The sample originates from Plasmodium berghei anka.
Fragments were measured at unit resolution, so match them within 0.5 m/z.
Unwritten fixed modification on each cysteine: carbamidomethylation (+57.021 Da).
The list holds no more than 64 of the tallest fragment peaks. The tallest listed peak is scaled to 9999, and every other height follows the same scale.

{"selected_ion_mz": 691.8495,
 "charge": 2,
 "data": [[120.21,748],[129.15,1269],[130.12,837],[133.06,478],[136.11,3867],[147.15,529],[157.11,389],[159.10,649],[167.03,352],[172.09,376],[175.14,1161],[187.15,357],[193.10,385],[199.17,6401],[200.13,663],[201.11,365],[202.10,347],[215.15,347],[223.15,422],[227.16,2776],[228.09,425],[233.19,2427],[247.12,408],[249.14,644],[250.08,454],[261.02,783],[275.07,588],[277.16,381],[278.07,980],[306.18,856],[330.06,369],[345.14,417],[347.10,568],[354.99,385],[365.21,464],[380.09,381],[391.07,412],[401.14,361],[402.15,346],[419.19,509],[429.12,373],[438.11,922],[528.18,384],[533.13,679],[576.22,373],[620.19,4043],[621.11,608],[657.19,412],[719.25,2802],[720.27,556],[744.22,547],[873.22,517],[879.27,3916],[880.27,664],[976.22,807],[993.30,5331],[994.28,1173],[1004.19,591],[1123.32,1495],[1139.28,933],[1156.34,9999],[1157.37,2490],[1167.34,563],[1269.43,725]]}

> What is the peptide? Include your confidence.
IIYNCVSNIMR [99%]

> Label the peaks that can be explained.
136.11 (imm(Y)), 175.14 (y1), 199.17 (a2), 227.16 (b2), 306.18 (y2), 401.14 (y3-H2O), 419.19 (y3), 533.13 (y4), 620.19 (y5), 621.11 (y5 iso1), 719.25 (y6), 720.27 (y6 iso1), 879.27 (y7), 880.27 (y7 iso1), 976.22 (y8-NH3), 993.30 (y8), 994.28 (y8 iso1), 1139.28 (y9-NH3), 1156.34 (y9), 1157.37 (y9 iso1), 1269.43 (y10)

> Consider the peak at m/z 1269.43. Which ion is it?
At m/z 1269.43 the ion is y10, which denotes the last 10 residues (IYNCVSNIMR), charge 1+.

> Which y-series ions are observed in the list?
y1, y2, y3, y4, y5, y6, y7, y8, y9 and y10.

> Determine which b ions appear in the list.
b2.

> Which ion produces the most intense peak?
The m/z 1156.34 peak is y9, meaning the last 9 residues (YNCVSNIMR), charge 1+.